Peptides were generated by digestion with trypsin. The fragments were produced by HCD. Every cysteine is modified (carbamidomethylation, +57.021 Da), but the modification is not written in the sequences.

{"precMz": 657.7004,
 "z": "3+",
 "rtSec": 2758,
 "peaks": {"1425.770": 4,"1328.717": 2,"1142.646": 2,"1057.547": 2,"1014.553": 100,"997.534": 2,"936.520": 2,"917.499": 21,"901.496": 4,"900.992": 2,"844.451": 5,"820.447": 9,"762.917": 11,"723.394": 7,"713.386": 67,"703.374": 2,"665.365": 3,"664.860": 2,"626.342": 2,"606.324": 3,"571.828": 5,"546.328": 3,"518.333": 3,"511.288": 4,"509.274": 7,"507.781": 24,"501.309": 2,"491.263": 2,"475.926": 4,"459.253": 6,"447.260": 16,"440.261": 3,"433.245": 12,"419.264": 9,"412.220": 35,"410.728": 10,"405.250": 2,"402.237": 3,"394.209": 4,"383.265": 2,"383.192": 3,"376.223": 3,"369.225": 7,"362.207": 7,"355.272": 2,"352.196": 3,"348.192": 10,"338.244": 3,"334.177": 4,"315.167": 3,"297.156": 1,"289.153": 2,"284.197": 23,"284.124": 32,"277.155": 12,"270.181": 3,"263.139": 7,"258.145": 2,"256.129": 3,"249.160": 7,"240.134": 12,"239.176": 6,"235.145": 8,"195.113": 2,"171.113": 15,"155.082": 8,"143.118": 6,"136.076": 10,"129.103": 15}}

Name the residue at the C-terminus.
R, arginine.

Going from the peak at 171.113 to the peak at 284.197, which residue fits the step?
Difference 113.084, in line with leucine or isoleucine (L/I) (residue mass 113.084).

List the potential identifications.
  VAIYVPGEKPPPPWAPPR, probability 99%

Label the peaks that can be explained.
imm. Y at 136.076, a2+ at 143.118, PG internal at 155.082, b2+ at 171.113, PP internal at 195.113, YV-CO internal at 235.145, EK-H2O internal at 240.134, IY-CO internal at 249.160, EK internal at 258.145, YV internal at 263.139, IY internal at 277.155, PGE internal at 284.124, b3+ at 284.197, GEK-H2O internal at 297.156, GEK internal at 315.167, AIY internal at 348.192, y3-NH3+ at 352.196, y3+ at 369.225, IYV internal at 376.223, VPGE internal at 383.192, y7++ at 410.728, PGEK internal at 412.220, a4+ at 419.264, y4+ at 440.261, b4+ at 447.260, y8++ at 459.253, y9++ at 507.781, PGEKP internal at 509.274, a5+ at 518.333, b5+ at 546.328, y10++ at 571.828, PGEKPP internal at 606.324, y5+ at 626.342, y12++ at 664.860, y12++ 13C at 665.365, y13++ at 713.386, y6+ at 723.394, y14++ at 762.917, y7+ at 820.447, y15++ at 844.451, y16++ at 900.992, y16++ 13C at 901.496, y8+ at 917.499, y17++ at 936.520, y9-NH3+ at 997.534, y9+ at 1014.553, y10+ at 1142.646, y12+ at 1328.717, y13+ at 1425.770